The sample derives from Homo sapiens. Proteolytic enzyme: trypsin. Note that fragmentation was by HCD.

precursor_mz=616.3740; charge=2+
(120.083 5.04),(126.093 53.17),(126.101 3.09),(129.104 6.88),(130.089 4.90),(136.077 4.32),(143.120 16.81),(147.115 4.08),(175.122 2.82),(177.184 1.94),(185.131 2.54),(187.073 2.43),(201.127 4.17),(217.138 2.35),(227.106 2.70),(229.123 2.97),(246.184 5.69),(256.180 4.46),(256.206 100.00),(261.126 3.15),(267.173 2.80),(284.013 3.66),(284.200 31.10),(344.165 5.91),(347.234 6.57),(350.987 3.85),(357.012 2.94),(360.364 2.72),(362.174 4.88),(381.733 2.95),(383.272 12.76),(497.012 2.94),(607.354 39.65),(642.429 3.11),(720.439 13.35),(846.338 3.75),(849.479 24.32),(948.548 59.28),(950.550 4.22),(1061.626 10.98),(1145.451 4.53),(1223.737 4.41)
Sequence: (ac)-KLVELPYTVK
Est. probability: 0.90
Other contenders: K(ac)LVELPYTVK 0.05
Mods: acetylation on the N-terminus
Calculated monoisotopic mass: 1230.7224 Da
Precursor mass error: +9.0 ppm
Protein match: tRNA N6-adenosine threonylcarbamoyltransferase (OSGEP, Q9NPF4)
Residues: 189-198
Order taken from the database: P6-Y7
Ions assigned for the first candidate:
(120.083 5.04) [?],(126.093 53.17) [?],(126.101 3.09) [?],(129.104 6.88) [y1-H2O],(130.089 4.90) [y1-NH3],(136.077 4.32) [imm. Y],(143.120 16.81) [a1],(147.115 4.08) [y1],(175.122 2.82) [?],(177.184 1.94) [?],(185.131 2.54) [?],(187.073 2.43) [?],(201.127 4.17) [TV internal],(217.138 2.35) [?],(227.106 2.70) [?],(229.123 2.97) [VE internal],(246.184 5.69) [y2],(256.180 4.46) [?],(256.206 100.00) [a2],(261.126 3.15) [PY internal],(267.173 2.80) [b2-NH3],(284.013 3.66) [?],(284.200 31.10) [b2],(344.165 5.91) [PYT-H2O internal],(347.234 6.57) [y3],(350.987 3.85) [?],(357.012 2.94) [?],(360.364 2.72) [?],(362.174 4.88) [PYT internal],(381.733 2.95) [?],(383.272 12.76) [b3],(497.012 2.94) [?],(607.354 39.65) [y5],(642.429 3.11) [?],(720.439 13.35) [y6],(846.338 3.75) [?],(849.479 24.32) [y7],(948.548 59.28) [y8],(950.550 4.22) [?],(1061.626 10.98) [y9],(1145.451 4.53) [?],(1223.737 4.41) [?]